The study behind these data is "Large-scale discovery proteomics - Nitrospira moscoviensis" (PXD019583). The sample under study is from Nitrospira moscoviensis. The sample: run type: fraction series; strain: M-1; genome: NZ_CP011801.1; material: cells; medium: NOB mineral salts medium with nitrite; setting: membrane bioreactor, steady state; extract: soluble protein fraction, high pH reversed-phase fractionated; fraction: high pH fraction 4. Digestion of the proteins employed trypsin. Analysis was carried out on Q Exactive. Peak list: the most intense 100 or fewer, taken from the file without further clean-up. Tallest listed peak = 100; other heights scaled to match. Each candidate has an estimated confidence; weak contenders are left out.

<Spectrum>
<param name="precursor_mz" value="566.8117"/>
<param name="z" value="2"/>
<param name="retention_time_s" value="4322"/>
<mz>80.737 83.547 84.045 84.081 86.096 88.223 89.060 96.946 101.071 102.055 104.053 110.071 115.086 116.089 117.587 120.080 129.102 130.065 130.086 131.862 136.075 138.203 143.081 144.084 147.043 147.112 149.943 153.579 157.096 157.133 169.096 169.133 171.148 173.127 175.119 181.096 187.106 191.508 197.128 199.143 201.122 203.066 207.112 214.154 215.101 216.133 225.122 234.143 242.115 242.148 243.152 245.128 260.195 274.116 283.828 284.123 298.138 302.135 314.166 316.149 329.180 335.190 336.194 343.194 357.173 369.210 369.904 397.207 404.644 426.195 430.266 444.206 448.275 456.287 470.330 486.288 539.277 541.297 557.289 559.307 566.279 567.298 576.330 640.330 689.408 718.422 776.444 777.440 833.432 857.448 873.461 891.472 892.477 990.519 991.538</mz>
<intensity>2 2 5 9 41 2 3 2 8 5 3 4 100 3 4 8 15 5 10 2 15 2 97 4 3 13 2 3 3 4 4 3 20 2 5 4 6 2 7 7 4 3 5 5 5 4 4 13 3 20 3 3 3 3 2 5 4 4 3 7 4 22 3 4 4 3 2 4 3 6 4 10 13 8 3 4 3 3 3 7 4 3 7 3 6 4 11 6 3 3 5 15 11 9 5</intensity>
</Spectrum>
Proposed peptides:
#1 (+43.01)-VVDSLQLTSK (prob. 85%)
#2 another sequence or form (prob. 15%)
Chemical formula: C48H85N13O18; Theoretical neutral mass: 1131.6136 Da; Precursor error: -4.2 ppm; Intensity explained: 70%; Backbone bonds with an ion: 9 of 9; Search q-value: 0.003; Protein match: Peroxiredoxin (bcp3, A0A0K2GCR5); Taxon: Nitrospira moscoviensis
Marked peaks:
84.045	immonium Q-NH3
84.081	immonium K-NH3
86.096	immonium L/I
101.071	immonium Q
115.086	a1
116.089	a1 M+1
129.102	y1-H2O
130.086	y1-NH3
143.081	b1
144.084	b1 M+1
147.112	y1
173.127	internal SL-CO
187.106	internal VD-CO
201.122	internal SL
203.066	internal DS
214.154	a2
215.101	internal VD
216.133	y2-H2O
234.143	y2
242.148	b2
243.152	b2 M+1
284.123	internal VDS-H2O
298.138	internal DSL-H2O
302.135	internal VDS
316.149	internal DSL
329.180	a3
335.190	y3
336.194	y3 M+1
343.194	internal QLT
357.173	b3
426.195	b4-H2O
430.266	y4-H2O
444.206	b4
448.275	y4
539.277	b5-H2O
557.289	b5
559.307	y5-NH3
576.330	y5
689.408	y6
776.444	y7
873.461	y8-H2O
891.472	y8
892.477	y8 M+1